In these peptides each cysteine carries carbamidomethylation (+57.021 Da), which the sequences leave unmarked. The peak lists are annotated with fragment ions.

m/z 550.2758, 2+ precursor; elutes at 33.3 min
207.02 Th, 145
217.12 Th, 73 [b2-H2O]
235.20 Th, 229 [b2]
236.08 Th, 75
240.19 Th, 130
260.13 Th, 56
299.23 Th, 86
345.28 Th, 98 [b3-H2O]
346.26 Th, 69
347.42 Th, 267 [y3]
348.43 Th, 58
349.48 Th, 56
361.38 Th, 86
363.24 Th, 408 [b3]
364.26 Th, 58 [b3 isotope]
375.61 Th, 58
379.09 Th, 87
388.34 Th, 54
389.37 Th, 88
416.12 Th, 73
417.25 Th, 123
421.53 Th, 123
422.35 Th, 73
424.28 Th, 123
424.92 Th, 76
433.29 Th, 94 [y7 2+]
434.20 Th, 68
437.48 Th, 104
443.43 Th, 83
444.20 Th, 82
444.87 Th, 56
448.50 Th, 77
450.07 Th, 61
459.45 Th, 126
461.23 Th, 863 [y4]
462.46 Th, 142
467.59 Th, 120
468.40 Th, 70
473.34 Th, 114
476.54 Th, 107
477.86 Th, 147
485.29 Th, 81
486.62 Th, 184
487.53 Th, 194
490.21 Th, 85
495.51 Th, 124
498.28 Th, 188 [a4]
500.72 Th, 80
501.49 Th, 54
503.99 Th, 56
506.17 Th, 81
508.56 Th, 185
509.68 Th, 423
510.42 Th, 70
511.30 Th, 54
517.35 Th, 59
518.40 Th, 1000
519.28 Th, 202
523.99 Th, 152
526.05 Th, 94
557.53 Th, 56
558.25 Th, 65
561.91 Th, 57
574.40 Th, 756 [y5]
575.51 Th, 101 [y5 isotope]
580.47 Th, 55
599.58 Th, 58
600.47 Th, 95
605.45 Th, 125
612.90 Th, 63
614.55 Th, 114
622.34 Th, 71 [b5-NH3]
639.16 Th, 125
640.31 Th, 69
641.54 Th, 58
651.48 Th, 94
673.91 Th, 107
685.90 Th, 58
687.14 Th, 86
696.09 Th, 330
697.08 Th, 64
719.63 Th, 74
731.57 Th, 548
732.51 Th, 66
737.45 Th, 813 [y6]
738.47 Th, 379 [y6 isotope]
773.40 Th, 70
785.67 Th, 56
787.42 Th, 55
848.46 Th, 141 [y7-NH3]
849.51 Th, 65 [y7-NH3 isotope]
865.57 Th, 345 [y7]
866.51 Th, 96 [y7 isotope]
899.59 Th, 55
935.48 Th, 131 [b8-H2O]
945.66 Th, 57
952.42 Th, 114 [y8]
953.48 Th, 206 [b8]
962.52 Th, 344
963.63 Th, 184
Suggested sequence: M(+15.99)SQYLNSLK (confidence 99%)
Theoretical neutral mass: 1098.5379 Da | Mass error: -0.8 ppm | Explained intensity: 37% | Bonds covered: 7 of 8 | Measured neutral mass: 1098.537 Da

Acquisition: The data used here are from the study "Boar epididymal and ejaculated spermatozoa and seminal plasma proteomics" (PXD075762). The material is from Sus scrofa domesticus. SDS protein extraction, SDS-PAGE (4-20%) cut into 20 bands, in-gel digestion, C18 zip-tip cleanup; nanoLC (PepMap C18 50 cm, 90 min gradient) on LTQ Orbitrap Velos, positive DDA top-20 CID. Experimental condition: strain: Pietrain; material: epididymal spermatozoa; health: mature fertile; fraction: gel band 17; extract: SDS extraction, SDS-PAGE in-gel tryptic digest. Digestion of the proteins employed trypsin. Data were collected with CID fragmentation on LTQ Orbitrap Velos. MS2 resolution: low (0.5 m/z tolerance).